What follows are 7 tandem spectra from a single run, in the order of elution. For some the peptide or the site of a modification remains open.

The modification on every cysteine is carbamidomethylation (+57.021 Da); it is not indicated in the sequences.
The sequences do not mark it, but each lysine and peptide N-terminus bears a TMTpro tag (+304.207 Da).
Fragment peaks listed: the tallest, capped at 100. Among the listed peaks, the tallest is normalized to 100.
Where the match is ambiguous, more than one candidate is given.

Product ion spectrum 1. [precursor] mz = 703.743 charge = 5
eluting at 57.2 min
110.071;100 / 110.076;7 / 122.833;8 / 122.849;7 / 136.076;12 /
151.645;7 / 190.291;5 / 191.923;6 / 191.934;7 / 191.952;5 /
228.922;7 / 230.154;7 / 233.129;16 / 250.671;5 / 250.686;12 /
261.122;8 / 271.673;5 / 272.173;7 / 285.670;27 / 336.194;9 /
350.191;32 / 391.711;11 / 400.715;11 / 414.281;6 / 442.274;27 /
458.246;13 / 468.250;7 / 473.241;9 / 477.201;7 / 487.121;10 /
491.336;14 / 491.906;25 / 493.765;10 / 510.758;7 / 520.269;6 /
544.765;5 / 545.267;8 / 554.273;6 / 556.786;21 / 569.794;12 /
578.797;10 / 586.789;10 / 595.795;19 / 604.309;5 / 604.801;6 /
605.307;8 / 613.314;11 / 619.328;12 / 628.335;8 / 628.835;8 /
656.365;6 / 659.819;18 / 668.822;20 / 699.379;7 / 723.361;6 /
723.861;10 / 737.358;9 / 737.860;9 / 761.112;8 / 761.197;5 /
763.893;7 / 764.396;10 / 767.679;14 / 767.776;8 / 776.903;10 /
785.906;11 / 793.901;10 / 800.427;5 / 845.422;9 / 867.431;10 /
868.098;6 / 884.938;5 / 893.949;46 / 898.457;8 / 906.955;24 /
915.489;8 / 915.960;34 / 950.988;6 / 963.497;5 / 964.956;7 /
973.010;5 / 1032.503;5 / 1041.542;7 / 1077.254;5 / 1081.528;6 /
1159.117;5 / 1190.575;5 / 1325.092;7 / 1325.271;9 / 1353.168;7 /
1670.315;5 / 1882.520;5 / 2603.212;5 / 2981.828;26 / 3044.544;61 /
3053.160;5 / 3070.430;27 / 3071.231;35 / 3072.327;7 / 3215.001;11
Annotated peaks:
mz,ion
110.07,imm(H)
136.08,imm(Y)
233.13,internal PY-CO
261.12,internal PY
272.17,y2
285.67,b2^2+
350.19,b3^2+
391.71,b4-H2O^2+
400.72,b4^2+
414.28,a1
442.27,b1
458.25,y8^2+
473.24,b5-H2O^2+
477.20,internal PYSE
491.91,b10^3+
493.77,y9^2+
510.76,b6^2+
545.27,b7-H2O^2+
554.27,b7^2+
578.80,y11-H3PO4^2+
595.80,b8-H2O^2+
604.80,b8^2+
605.31,b8^2+ M+1
628.34,y12-H3PO4^2+
628.84,y12-H3PO4^2+ M+1
659.82,b9-H2O^2+
668.82,b9^2+
699.38,b3
737.36,b10^2+
737.86,b10^2+ M+1
785.91,y15-H3PO4^2+
793.90,b11^2+
800.43,b4
867.43,y16-H3PO4^2+
898.46,y8-NH3
915.49,y8
915.96,y17-H3PO4^2+
963.50,b5
964.96,y17^2+
1081.53,b16^2+
1190.58,b8-H2O
Leading candidate: HQETYGSTQHLPYSEVVTS[+79.9663]APGTMTRPR (prob. 70%); HQETYGSTQHLPYSEVVT[+79.9663]SAPGTMTRPR (prob. 30%)
Same sequence; the site is what is uncertain.

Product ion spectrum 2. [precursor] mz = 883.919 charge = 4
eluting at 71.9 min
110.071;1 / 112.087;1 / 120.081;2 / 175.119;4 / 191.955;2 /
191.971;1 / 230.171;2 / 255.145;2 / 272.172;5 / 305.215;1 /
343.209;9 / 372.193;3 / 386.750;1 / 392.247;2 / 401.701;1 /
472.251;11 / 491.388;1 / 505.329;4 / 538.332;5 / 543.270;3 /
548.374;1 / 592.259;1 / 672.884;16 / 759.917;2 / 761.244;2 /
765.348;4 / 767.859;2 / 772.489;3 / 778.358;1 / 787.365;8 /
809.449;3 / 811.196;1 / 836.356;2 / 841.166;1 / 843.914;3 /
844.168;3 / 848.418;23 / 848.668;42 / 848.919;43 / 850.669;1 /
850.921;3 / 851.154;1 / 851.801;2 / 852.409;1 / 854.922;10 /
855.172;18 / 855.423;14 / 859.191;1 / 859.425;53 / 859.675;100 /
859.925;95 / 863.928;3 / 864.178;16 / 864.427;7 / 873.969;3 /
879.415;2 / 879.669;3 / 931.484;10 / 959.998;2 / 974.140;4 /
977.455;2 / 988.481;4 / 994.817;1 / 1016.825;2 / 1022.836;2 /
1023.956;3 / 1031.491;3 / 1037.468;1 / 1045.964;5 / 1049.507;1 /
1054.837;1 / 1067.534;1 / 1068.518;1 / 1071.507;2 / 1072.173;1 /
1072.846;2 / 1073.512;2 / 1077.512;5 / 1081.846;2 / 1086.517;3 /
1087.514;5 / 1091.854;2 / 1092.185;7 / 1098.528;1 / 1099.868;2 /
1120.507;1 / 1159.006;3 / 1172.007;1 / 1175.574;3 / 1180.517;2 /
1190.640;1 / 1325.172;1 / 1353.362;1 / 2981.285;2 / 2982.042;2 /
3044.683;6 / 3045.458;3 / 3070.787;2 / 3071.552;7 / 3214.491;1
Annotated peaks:
mz,ion
112.09,imm(R-NH3)
120.08,imm(F)
175.12,y1
255.15,y2-NH3
272.17,y2
305.22,whole tag
343.21,y3
372.19,y6^2+
392.25,b1
472.25,y4
505.33,b2
538.33,b7^2+
543.27,y10-H3PO4^2+
592.26,y10^2+
672.88,b10^2+
759.92,b12^2+
772.49,b5
787.37,y15-H3PO4^2+
809.45,b13^2+
836.36,y15^2+
859.43,precursor-H3PO4^4+
859.68,precursor-H3PO4^4+ M+1
859.93,precursor-H3PO4^4+ M+2
873.97,b14^2+
879.42,precursor-H2O^4+
879.67,precursor-NH3^4+
931.48,b15^2+
960.00,b16^2+
1045.96,y20-H3PO4^2+
1067.53,b18^2+
1175.57,b20^2+
1180.52,y23-H3PO4^2+
Leading candidate: SLPAVFRPGDSSVEDGQSSEATTS[+79.9663]RDEAPR (prob. 55%); SLPAVFRPGDSSVEDGQSSEAT[+79.9663]TSRDEAPR (prob. 25%); SLPAVFRPGDSSVEDGQSSEATT[+79.9663]SRDEAPR (prob. 20%)
Same sequence; the site is what is uncertain.

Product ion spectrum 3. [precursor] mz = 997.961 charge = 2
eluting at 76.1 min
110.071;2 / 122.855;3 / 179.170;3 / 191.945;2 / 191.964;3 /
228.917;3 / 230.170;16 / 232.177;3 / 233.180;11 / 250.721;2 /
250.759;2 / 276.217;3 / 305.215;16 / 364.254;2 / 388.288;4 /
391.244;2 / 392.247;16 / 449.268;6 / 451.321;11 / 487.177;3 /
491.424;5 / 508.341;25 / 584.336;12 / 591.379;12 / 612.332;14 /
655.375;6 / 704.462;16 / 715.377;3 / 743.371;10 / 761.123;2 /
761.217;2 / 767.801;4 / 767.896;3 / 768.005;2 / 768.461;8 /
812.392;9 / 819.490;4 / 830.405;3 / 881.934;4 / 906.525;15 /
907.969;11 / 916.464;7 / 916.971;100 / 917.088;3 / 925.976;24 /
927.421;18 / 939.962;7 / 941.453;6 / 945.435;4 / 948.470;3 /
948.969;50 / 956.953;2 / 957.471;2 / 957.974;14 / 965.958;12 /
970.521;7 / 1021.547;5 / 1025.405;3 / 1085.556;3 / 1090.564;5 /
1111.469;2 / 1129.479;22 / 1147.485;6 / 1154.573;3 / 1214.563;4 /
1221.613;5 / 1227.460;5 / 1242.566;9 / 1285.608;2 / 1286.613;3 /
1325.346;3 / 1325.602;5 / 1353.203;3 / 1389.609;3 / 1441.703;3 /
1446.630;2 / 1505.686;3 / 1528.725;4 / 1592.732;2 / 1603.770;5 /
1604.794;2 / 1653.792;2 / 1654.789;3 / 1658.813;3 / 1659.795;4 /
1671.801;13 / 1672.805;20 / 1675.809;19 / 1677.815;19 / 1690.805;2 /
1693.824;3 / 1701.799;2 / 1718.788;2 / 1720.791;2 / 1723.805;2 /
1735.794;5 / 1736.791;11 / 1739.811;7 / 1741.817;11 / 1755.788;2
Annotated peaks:
mz,ion
305.22,whole tag
364.25,a1
392.25,b1
449.27,b2
451.32,y1
508.34,y2
584.34,a3
591.38,y3-CH4SO
612.33,b3
655.38,y3
704.46,y4-CH4SO
715.38,a4
743.37,b4
768.46,y4
812.39,b5-H3PO4
819.49,y5-CH4SO
906.53,y6-CH4SO
927.42,b6-H3PO4
948.97,precursor-H3PO4^2+
965.96,precursor-CH4SO^2+
970.52,y6
1021.55,y7-CH4SO
1025.41,b6
1085.56,y7
1129.48,b8-H3PO4
1154.57,y8-H3PO4
1227.46,b8
1242.57,b9-H3PO4
1285.61,y9-H3PO4
1286.61,y9-H3PO4 M+1
1389.61,b10-H3PO4
1446.63,b11-H3PO4
1505.69,y11-H3PO4
Leading candidate: SGYMS[+79.9663]DSDLM[+15.9949]GK (prob. 95%)
Elemental formula: C68[13C]14H134N15[15N]4O31PS2
Cleavages seen: 10 of 11

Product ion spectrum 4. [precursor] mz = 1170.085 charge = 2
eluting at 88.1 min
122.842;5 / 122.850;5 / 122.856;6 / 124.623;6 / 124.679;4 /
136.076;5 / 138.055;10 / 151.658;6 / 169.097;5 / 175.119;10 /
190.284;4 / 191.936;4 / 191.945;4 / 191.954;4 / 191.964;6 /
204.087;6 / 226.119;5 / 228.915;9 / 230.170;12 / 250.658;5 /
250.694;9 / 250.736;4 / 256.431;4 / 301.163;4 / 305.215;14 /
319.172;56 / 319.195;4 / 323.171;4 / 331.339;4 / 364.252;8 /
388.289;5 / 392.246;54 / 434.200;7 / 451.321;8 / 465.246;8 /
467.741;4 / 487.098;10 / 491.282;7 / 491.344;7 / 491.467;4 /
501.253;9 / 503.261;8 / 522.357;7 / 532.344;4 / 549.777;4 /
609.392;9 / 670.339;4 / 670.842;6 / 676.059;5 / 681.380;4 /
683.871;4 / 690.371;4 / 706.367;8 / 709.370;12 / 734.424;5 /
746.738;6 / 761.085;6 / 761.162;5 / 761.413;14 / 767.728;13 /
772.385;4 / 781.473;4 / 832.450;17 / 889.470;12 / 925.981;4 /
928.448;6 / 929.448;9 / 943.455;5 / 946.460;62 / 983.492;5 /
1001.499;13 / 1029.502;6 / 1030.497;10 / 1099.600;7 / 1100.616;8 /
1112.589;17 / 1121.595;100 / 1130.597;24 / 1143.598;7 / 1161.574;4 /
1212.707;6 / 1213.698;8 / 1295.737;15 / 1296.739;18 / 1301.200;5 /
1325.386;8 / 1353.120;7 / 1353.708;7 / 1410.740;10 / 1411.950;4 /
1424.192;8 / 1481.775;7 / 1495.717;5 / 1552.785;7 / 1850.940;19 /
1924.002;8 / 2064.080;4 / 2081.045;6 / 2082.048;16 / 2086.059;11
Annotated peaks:
mz,ion
175.12,y1
226.12,internal AGP
301.16,y3-H2O
305.22,whole tag
319.17,y3
364.25,a1
392.25,b1
434.20,y4
690.37,b5
761.41,b6
832.45,b7
889.47,b8
928.45,y9-H2O
946.46,y9
1029.50,y10-H3PO4
1099.60,b10
1161.57,precursor-NH3^2+
1295.74,b12-H3PO4
1296.74,b12-H3PO4 M+1
Leading candidate: SPSGGAAGPLLT[+79.9663]PSQSLDGSR (prob. 99%)
Elemental formula: C89[13C]7H161N26[15N]2O37P
Cleavages seen: 10 of 20

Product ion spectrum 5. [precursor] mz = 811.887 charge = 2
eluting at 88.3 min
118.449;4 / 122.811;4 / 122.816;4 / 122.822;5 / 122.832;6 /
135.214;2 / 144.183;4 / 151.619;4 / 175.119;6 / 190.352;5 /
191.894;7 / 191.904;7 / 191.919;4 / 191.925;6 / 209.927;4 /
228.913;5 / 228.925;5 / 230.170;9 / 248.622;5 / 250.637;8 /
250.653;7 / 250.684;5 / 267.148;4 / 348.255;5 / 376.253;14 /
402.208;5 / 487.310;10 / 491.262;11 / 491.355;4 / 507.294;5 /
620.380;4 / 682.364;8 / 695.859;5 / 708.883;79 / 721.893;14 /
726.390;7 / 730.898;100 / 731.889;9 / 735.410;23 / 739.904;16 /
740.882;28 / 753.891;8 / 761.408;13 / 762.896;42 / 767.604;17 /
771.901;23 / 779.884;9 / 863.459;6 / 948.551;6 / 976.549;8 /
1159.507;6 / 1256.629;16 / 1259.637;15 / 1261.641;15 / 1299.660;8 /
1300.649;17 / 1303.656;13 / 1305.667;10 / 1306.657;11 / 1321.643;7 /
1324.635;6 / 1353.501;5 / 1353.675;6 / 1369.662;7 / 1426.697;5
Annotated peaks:
mz,ion
175.12,y1
348.26,a1
376.25,b1
402.21,y4-H3PO4
507.29,b2
620.38,b3
735.41,b4
762.90,precursor-H3PO4^2+
779.88,precursor-CH4SO^2+
863.46,b5
948.55,a6
976.55,b6
Leading candidate: AMLDQLM[+15.9949]GTS[+79.9663]R (prob. 65%); AMLDQLM[+15.9949]GT[+79.9663]SR (prob. 35%)
Same sequence; the site is what is uncertain.

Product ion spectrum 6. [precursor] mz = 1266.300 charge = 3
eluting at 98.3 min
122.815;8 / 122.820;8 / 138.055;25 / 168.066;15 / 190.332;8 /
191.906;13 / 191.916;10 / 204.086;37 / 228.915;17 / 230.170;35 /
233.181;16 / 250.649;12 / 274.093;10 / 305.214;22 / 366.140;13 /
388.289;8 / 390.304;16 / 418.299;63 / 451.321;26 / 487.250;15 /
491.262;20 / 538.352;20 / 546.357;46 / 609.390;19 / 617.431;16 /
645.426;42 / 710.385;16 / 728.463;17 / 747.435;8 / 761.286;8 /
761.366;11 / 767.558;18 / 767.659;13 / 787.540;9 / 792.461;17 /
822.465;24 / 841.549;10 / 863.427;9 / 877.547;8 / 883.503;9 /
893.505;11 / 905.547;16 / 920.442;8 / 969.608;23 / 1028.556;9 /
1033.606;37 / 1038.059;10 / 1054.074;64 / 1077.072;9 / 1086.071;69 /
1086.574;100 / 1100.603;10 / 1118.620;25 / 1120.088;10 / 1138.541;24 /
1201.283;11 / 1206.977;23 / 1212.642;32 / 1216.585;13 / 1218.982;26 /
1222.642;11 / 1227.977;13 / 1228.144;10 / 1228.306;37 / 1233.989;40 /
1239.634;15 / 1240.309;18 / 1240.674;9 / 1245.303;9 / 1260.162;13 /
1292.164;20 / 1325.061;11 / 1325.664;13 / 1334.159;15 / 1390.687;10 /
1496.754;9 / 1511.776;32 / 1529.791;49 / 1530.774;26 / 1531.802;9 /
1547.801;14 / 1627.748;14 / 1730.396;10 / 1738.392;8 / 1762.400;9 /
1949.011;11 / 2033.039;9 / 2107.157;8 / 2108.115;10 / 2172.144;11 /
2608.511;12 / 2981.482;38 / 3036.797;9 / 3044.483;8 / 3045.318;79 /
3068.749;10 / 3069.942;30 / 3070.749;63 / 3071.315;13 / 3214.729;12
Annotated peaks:
mz,ion
305.21,whole tag
390.30,a1
418.30,b1
451.32,y1
538.35,y2
546.36,b2
609.39,y3
617.43,a3
645.43,b3
728.46,b4-CH4SO
792.46,b4
822.47,y6-H3PO4
841.55,b5-CH4SO
863.43,y5
877.55,a5
893.51,y7-H3PO4
905.55,b5
920.44,y6
969.61,b6-CH4SO
1028.56,b15^2+
1033.61,b6
1077.07,b16-NH3^2+
1118.62,y9-H3PO4
1216.59,y9
1529.79,y13-H3PO4
Leading candidate: LQVM[+15.9949]IQPSEDIVRPENGPEQPQAGSS[+79.9663]ASK (prob. 80%); LQVM[+15.9949]IQPSEDIVRPENGPEQPQAGS[+79.9663]SASK (prob. 20%)
Same sequence; the site is what is uncertain.

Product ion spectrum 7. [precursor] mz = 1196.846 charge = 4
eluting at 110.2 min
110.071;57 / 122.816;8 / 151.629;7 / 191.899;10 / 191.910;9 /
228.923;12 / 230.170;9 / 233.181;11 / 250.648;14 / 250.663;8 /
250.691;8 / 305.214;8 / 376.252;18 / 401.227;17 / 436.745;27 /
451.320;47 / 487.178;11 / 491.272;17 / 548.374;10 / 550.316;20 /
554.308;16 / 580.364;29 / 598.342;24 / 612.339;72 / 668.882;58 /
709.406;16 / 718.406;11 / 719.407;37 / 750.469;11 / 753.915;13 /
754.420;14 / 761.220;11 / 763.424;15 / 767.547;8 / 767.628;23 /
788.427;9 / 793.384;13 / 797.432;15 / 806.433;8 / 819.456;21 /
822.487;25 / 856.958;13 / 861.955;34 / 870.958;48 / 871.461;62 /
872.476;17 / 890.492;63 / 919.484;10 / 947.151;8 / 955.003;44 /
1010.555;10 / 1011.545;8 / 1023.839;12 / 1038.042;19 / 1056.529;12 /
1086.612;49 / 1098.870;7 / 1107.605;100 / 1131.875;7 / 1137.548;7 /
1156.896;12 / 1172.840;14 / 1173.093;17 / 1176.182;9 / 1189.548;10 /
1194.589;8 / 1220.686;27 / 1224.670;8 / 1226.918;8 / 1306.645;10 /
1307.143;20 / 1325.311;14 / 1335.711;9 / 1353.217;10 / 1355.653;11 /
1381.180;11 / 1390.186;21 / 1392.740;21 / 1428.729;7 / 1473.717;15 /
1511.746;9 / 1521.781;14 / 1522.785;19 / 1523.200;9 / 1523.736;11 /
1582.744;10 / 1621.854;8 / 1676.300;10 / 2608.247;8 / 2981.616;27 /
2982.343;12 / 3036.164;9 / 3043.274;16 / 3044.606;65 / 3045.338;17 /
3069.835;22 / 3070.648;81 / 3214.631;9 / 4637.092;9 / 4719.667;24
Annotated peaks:
mz,ion
110.07,imm(H)
305.21,whole tag
376.25,b1
451.32,y1
550.32,b3
554.31,y7^2+
580.36,y2
612.34,b10^2+
668.88,b11^2+
709.41,y3
718.41,b5
719.41,b12^2+
753.92,b13-H2O^2+
754.42,b13-H2O^2+ M+1
797.43,b14-H2O^2+
806.43,b14^2+
819.46,b6
822.49,y4
861.96,b15-H2O^2+
870.96,b15^2+
871.46,b15^2+ M+1
872.48,b7-H2O
890.49,b7
919.48,b16^2+
955.00,b17^2+
1010.56,y6
1038.04,b19-H3PO4^2+
1086.61,b9
1107.61,y7
1220.69,y8
1306.65,y21^2+
1307.14,y21^2+ M+1
1335.71,y9
1392.74,y10
1521.78,y11
1522.79,y11 M+1
1582.74,b28^2+
Leading candidate: ASSPATAPVHLTSSEPAPS[+79.9663]PEIEEGHEAVEGDLPGMLEEK (prob. 90%)
Elemental formula: C191[13C]14H326N47[15N]4O75PS
Cleavages seen: 25 of 39

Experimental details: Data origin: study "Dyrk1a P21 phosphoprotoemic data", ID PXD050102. The biological material was derived from Mus musculus. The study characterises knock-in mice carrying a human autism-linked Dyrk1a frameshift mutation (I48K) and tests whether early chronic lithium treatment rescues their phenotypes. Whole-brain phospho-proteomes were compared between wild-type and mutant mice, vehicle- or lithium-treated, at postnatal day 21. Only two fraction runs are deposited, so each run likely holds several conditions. Sample details: material: whole brain; time: postnatal day 21; extract: phosphopeptide immunoaffinity enrichment. The proteins underwent trypsin digestion. These are HCD spectra acquired on Orbitrap Fusion.